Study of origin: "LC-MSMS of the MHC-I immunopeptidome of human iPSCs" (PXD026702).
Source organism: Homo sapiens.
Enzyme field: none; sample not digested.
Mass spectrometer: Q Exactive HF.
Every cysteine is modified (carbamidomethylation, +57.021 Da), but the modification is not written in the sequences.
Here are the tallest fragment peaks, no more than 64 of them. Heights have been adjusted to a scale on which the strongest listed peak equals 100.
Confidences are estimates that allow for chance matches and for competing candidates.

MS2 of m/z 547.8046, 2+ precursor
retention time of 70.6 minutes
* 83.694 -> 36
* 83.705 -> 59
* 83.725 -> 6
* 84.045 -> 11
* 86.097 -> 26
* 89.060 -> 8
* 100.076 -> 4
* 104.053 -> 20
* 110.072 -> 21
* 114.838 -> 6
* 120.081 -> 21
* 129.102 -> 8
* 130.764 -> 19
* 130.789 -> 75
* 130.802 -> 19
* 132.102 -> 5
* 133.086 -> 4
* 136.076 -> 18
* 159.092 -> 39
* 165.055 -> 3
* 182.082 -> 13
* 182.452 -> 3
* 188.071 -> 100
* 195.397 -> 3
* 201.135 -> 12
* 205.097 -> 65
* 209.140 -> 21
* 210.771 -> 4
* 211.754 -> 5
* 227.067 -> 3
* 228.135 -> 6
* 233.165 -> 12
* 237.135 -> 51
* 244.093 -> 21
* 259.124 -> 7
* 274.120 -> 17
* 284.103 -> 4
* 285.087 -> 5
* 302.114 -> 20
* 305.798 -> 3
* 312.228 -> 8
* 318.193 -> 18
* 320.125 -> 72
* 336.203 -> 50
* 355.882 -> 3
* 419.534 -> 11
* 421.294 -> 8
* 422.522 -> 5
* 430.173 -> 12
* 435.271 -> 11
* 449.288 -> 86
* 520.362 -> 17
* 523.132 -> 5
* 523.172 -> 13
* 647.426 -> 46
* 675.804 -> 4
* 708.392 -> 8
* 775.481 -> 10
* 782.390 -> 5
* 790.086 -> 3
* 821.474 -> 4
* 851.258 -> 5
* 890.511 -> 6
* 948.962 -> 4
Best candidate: HVVIVVQDW
ID confidence: 99%
Modified residues: none
Calculated monoisotopic mass: 1093.5920 Da
Mass error: +2.4 ppm
Bonds covered: 6 of 8
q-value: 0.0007
Order taken from the database: H1-V2
Peaks accounted for: immonium Q-NH3 at 84.045 | immonium L/I at 86.097 | immonium H at 110.072 | immonium W at 159.092 | y1 at 205.097 | a2 at 209.140 | internal-VQ at 228.135 | b2 at 237.135 | internal-QD at 244.093 | y2-H2O at 302.114 | internal-VVI at 312.228 | b3-H2O at 318.193 | y2 at 320.125 | b3 at 336.203 | a4 at 421.294 | y3-H2O at 430.173 | b4 at 449.288 | b6 at 647.426 | b7 at 775.481 | b8 at 890.511